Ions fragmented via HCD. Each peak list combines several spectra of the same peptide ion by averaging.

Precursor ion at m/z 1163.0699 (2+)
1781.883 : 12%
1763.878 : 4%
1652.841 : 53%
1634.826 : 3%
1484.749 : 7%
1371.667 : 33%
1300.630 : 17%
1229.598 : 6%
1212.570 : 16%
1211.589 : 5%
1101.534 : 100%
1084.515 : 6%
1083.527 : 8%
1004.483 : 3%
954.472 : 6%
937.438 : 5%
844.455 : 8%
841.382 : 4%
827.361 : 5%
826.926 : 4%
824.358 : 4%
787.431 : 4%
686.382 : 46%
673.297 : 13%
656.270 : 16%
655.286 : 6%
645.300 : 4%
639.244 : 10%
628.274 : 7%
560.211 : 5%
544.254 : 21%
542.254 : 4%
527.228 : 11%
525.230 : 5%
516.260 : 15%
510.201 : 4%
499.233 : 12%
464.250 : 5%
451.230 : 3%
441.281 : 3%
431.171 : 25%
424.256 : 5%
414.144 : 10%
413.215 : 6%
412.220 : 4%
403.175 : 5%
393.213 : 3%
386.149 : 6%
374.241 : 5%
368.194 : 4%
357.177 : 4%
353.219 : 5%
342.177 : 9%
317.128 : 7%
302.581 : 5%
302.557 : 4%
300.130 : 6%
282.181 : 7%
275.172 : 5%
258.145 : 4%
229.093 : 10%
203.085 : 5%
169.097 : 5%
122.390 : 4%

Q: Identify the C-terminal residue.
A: K, lysine.

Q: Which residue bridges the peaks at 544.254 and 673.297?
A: For a gap of 129.043, the match is glutamate (E), with residue mass 129.043.

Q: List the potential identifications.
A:
1. MANNIEPAIAAQPC(cam)GTPSQVQK | 99%

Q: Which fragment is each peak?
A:
ion	m/z
int(PA)	169.097
b2	203.085
int(NN)	229.093
y2-NH3	258.145
y2	275.172
int(PAI)	282.181
int(ANN)	300.130
b3	317.128
int(NNI)	342.177
int(PAIA)	353.219
int(NIE)	357.177
int(AAQP)	368.194
y3	374.241
int(QPC(cam))	386.149
a4	403.175
int(PSQV)	412.220
int(ANNI)	413.215
b4-NH3	414.144
int(PAIAA)	424.256
b4	431.171
a5	516.260
b5-NH3	527.228
b5	544.254
a6	645.300
b6-H2O	655.286
b6-NH3	656.270
b6	673.297
y6	686.382
y7	787.431
b8-NH3	824.358
y16^2	826.926
b8	841.382
y8	844.455
b9-NH3	937.438
b9	954.472
y9	1004.483
y10-H2O	1083.527
y10-NH3	1084.515
y10	1101.534
y11-H2O	1211.589
y11-NH3	1212.570
y11	1229.598
y12	1300.630
y13	1371.667
y14	1484.749
y16-H2O	1634.826
y16	1652.841
y17-H2O	1763.878
y17	1781.883

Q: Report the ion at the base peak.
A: The peak at m/z 1101.534 belongs to y10, i.e. the last 10 residues (PCGTPSQVQK), charge 1+.

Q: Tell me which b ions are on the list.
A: b2, b3, b4, b5, b6, b8 and b9.

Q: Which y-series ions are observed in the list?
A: y2, y3, y6, y7, y8, y9, y10, y11, y12, y13, y14, y16 and y17.